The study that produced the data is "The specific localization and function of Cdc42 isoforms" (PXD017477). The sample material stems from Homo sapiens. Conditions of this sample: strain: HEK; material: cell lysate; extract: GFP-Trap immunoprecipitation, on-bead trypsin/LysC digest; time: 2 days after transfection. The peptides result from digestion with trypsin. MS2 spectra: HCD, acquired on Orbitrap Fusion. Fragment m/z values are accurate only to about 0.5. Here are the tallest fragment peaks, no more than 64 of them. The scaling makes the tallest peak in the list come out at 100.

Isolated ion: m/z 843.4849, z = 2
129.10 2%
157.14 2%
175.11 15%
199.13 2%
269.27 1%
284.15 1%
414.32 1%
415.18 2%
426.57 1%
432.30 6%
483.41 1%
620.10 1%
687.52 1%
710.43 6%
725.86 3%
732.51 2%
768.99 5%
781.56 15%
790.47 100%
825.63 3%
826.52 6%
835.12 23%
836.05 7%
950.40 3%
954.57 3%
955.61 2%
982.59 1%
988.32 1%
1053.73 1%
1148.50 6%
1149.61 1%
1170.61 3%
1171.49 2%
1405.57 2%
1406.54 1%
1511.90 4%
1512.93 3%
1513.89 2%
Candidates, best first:
1) RLYSLALHPNAFKR, 0.90
Modifications: none
Elemental formula: C78H124N24O18
Calculated monoisotopic mass: 1684.9525 Da
Error: +1.6 ppm
Cleavages seen: 2 of 13
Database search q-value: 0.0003
From protein: DNA-dependent protein kinase catalytic subunit (PRKDC, P78527)
Position in protein: 1062-1075
Organism: Homo sapiens
Observed mass: 1684.955 Da
Interpreted peaks:
129.10 2% (unknown)
157.14 2% (unknown)
175.11 15% (y1)
199.13 2% (unknown)
269.27 1% (unknown)
284.15 1% (unknown)
414.32 1% (unknown)
415.18 2% (unknown)
426.57 1% (unknown)
432.30 6% (y3-18)
483.41 1% (unknown)
620.10 1% (unknown)
687.52 1% (unknown)
710.43 6% (unknown)
725.86 3% (unknown)
732.51 2% (y6)
768.99 5% (unknown)
781.56 15% (unknown)
790.47 100% (unknown)
825.63 3% (unknown)
826.52 6% (unknown)
835.12 23% (unknown)
836.05 7% (unknown)
950.40 3% (unknown)
954.57 3% (b8)
955.61 2% (b8 isotope)
982.59 1% (unknown)
988.32 1% (unknown)
1053.73 1% (unknown)
1148.50 6% (b10-17)
1149.61 1% (unknown)
1170.61 3% (unknown)
1171.49 2% (unknown)
1405.57 2% (unknown)
1406.54 1% (unknown)
1511.90 4% (unknown)
1512.93 3% (unknown)
1513.89 2% (unknown)